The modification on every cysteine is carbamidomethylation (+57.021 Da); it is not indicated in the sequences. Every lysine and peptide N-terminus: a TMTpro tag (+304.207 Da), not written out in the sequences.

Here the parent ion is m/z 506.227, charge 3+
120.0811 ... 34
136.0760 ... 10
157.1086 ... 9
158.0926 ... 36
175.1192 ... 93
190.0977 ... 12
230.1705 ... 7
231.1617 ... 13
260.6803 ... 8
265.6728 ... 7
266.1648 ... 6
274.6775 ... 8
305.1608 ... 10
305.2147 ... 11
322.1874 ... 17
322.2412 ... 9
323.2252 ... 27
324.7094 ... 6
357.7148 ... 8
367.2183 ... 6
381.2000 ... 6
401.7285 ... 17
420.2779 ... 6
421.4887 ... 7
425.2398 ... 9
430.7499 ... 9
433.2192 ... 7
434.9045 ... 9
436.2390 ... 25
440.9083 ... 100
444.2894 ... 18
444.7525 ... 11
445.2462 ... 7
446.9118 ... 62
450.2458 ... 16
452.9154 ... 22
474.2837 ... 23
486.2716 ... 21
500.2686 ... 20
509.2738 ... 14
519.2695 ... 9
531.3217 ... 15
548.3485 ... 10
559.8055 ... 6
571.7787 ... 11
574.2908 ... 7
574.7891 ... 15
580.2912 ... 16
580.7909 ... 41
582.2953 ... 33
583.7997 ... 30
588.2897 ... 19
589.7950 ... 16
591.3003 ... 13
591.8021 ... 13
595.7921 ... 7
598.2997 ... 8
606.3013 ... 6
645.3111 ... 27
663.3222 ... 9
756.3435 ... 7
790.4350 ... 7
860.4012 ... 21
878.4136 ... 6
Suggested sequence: RSQGS(+79.97)S(+79.97)QFR
P(correct): 80%
Other possibilities: RS(+79.97)QGSS(+79.97)QFR 20%
Organism: Mus musculus
Measured neutral mass: 1515.659 Da
Labelled peaks for the leading candidate: imm(F) 120.08, y(1)-H2O 157.11, y(1)-NH3 158.09, y(1) 175.12, b(1)++ 231.16, b(2)-H2O++ 265.67, b(2)-NH3++ 266.16, b(2)++ 274.68, y(2)-NH3 305.16, intact tag 305.21, y(2) 322.19, b(4)++ 367.22, b(5)-H3PO4++ 401.73, y(3)-NH3 433.22, y(3) 450.25, y(4)-H3PO4 519.27, b(2)-NH3 531.32, b(2) 548.35

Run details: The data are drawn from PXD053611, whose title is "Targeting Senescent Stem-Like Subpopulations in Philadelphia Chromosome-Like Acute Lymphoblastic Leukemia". The sample was obtained from Mus musculus. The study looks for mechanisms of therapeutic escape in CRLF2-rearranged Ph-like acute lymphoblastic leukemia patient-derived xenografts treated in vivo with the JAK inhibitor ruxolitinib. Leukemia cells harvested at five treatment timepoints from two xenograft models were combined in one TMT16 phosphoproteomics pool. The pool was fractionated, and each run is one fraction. Conditions of this sample: run type: fraction series; material: leukemia cells from xenograft; health: CRLF2-rearranged Ph-like B-cell acute lymphoblastic leukemia; treatment: ruxolitinib in vivo; extract: TiO2 phosphopeptide enrichment; mixed channels: ruxolitinib 0, 3, 7, 28, 56 days in two xenograft models; fraction: 20. Cleavage enzyme: trypsin. Spectra from Q Exactive HF, fragmentation method HCD.